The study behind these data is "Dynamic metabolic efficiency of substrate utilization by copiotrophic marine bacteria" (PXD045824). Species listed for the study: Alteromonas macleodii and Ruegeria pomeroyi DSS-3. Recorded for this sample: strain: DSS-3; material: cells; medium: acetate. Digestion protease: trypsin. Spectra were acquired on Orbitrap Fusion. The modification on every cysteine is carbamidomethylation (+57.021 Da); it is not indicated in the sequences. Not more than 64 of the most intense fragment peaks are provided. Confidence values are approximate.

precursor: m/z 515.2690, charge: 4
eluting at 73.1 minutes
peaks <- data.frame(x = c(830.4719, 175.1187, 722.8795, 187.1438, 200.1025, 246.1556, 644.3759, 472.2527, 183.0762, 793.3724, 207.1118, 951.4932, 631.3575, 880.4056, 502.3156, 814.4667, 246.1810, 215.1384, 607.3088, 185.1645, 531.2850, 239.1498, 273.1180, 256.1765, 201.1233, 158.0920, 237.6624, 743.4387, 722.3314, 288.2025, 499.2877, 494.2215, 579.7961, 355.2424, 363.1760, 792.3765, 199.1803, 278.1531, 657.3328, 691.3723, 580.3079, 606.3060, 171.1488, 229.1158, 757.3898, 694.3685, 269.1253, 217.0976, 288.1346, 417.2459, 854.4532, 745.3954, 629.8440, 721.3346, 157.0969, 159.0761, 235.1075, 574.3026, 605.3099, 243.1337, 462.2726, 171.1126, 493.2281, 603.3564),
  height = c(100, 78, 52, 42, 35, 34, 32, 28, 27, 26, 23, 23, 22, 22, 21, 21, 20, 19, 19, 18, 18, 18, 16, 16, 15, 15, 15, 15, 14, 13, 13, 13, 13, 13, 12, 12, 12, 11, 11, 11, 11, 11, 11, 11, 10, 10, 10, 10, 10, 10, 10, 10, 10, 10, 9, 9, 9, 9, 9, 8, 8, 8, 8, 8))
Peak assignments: {"278.1531": "y2 +MK", "462.2726": "y4 +AL", "691.3723": "y6 +TQ", "854.4532": "y7 +Y", "951.4932": "y8 +P", "657.3328": "y11 2+ +PQH", "256.1765": "b2 +VR", "355.2424": "b3 +V", "502.3156": "b4 +F", "631.3575": "b5 +E", "745.3954": "b6 +N", "239.1498": "b2-NH3", "603.3564": "a5"}
Best match: VRVFENPQHPYTQALMK
Est. probability: 90%
Also possible: -
Calculated mass: 2057.0517 Da | Share of listed intensity explained: 16% | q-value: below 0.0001 | Taxon: Ruegeria pomeroyi
Looks chimeric with: AQSVLNELR (2+), giving y1 175.1187, b2 200.1025, y2 288.2025, y3 417.2459, b5 499.2877, y4 531.2850, y6 743.4387, y7 830.4719